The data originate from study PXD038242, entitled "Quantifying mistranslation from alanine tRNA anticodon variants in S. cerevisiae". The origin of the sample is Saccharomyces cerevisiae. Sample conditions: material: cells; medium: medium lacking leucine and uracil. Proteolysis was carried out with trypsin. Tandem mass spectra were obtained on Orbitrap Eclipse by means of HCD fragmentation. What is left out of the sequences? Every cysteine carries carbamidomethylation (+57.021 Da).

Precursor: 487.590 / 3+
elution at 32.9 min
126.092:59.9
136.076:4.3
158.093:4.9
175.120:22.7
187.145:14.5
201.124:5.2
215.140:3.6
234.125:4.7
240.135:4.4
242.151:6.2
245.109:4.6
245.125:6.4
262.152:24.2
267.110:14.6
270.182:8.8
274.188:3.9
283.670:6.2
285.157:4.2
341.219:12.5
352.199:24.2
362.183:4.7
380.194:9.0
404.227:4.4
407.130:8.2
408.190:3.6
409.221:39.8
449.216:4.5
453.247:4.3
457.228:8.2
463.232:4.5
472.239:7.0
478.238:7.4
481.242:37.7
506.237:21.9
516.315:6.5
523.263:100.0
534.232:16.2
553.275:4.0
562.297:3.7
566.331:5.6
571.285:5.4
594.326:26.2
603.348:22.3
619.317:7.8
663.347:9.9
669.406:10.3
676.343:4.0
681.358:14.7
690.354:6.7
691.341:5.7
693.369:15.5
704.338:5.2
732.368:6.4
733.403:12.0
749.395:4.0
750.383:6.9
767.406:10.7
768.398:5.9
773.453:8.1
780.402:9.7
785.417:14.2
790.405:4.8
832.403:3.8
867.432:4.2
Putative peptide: TLHELSSK[Acetyl]NFSR (99%)
Mods: acetylation on K8
Elemental formula: C63H101N19O21
Calculated mass: 1459.7419 Da
Share of listed intensity explained: 66%
From protein: Protein SST2 (SST2, P11972)
Measured neutral mass: 1459.748 Da
Stretches of unproven order: T1-L2
Labelled peaks: 126.092 (K(ac)-NH3 immonium) | 158.093 (y1-NH3) | 175.120 (y1) | 187.145 (a2) | 201.124 (LS internal) | 215.140 (b2) | 245.125 (y2-NH3) | 262.152 (y2) | 267.110 (HE internal) | 285.157 (K[Acetyl]N internal) | 352.199 (b3) | 362.183 (LHE-H2O internal) | 380.194 (LHE internal) | 409.221 (y3) | 453.247 (a4) | 463.232 (b4-H2O) | 481.242 (b4) | 506.237 (y4-NH3) | 523.263 (y4) | 566.331 (a5) | 594.326 (b5) | 663.347 (b6-H2O) | 676.343 (y5-NH3) | 681.358 (b6) | 693.369 (y5) | 750.383 (b7-H2O) | 768.398 (b7) | 780.402 (y6) | 867.432 (y7)